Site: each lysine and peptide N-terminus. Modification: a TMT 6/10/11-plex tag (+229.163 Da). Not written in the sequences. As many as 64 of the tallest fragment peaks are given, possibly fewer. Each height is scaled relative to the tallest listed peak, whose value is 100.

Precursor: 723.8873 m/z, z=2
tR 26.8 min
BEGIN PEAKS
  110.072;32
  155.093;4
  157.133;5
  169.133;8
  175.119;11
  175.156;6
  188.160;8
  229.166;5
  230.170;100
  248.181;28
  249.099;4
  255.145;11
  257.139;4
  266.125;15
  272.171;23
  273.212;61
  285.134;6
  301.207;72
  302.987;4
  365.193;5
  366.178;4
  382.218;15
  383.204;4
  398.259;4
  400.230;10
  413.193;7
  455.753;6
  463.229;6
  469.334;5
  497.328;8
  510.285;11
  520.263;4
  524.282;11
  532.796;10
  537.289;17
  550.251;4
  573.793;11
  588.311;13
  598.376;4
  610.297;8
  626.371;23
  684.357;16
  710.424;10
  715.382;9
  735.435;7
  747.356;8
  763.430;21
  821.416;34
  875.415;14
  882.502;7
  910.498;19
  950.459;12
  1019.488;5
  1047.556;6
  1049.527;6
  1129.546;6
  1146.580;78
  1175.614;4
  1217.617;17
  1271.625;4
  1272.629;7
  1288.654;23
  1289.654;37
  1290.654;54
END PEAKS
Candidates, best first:
* APVEHFHQPR (secure, 99%)
Modified residues: only the fixed ones
Precursor mass error: -9.0 ppm
Bonds covered: 9 of 9
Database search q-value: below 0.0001
Protein match: Alpha-2-macroglobulin (A2M, F6RI47)
Residues: 1194-1203
Species: Equus caballus
Measured neutral mass: 1445.760 Da
Order not fixed by the main ion series: none
Assigned peaks: 110.072 (immonium H); 175.119 (y1); 230.170 (cleaved tag); 255.145 (y2-NH3); 257.139 (int. HF-CO); 266.125 (int. HQ); 272.171 (y2); 273.212 (a1); 285.134 (int. HF); 301.207 (b1); 366.178 (int. VEH); 382.218 (b5^2+); 383.204 (y3-NH3); 398.259 (b2); 400.230 (y3); 413.193 (int. FHQ); 455.753 (b6^2+); 463.229 (int. PVEH); 469.334 (a3); 497.328 (b3); 520.263 (y4-NH3); 524.282 (b7^2+); 537.289 (y4); 550.251 (int. HFHQ); 573.793 (y9^2+); 588.311 (b8^2+); 598.376 (a4); 610.297 (int. PVEHF); 626.371 (b4); 684.357 (y5); 715.382 (p-NH3^2+); 735.435 (a5); 747.356 (int. PVEHFH); 763.430 (b5); 821.416 (y6); 882.502 (a6); 910.498 (b6); 950.459 (y7); 1047.556 (b7); 1049.527 (y8); 1129.546 (y9-NH3); 1146.580 (y9); 1175.614 (b8)

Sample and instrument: Material from Equus caballus was analysed. Sample conditions: strain: Warmblood; material: gluteus medius muscle; mixed groups: myofibrillar myopathy and control horses in one TMT10 set; extract: RIPA buffer protein extract, tryptic peptides. The protein sample was treated with trypsin for digestion. Data were collected on Q Exactive HF.